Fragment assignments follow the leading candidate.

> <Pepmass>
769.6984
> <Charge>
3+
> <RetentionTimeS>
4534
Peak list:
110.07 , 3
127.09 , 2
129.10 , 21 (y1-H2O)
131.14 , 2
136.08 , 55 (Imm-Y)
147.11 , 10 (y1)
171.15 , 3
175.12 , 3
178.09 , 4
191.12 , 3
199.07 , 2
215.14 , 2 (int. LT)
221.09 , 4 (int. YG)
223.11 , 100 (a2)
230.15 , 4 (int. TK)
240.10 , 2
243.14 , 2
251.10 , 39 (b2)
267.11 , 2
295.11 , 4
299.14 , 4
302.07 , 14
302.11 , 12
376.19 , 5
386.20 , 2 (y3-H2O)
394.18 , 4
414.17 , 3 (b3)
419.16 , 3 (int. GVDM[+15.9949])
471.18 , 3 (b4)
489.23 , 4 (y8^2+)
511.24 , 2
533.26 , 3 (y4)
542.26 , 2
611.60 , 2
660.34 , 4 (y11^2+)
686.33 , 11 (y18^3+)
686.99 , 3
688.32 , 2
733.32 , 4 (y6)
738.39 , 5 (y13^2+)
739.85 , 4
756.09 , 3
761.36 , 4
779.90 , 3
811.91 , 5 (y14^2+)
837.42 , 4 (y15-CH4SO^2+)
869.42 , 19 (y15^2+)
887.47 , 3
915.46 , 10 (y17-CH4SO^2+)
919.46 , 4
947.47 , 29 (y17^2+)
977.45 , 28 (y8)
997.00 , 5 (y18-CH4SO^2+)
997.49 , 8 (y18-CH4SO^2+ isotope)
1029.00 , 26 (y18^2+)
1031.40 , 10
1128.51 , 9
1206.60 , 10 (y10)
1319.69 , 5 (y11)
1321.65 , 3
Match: SYYGVDM[+15.9949]GVLTKPFAEEQEK
Confidence in the match: high
Modified residues: oxidation on M7
Chemical formula: C103H155N23O35S
Monoisotopic mass: 2306.0777 Da
Precursor error: -1.9 ppm
Share of listed intensity explained: 77%
Cleavages seen: 12 of 19
Observed mass: 2306.073 Da
Residues the ladder does not order: S1-Y2, G8-V9, T11-K12, P13-F14, A15-E16, E17-E19

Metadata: This one is from Arabidopsis thaliana. The sample: strain: Columbia-0; genotype: wild type. The sample was digested using trypsin. Which instrument and fragmentation? Q Exactive HF and HCD.